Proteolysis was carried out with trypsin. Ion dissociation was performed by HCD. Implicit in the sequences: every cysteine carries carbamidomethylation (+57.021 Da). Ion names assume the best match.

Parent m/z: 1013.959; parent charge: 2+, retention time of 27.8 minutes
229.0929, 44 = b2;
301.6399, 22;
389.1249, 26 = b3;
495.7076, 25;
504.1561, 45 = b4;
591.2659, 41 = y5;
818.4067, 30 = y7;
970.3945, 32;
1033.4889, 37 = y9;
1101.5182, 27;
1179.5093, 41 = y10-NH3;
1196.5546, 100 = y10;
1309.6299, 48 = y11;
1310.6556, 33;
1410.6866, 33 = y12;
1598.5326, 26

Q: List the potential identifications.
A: NNCDLTIYTNNINNTDK [almost certain]

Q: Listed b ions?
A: b2, b3 and b4.

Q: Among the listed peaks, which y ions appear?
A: y5, y7, y9, y10, y11 and y12.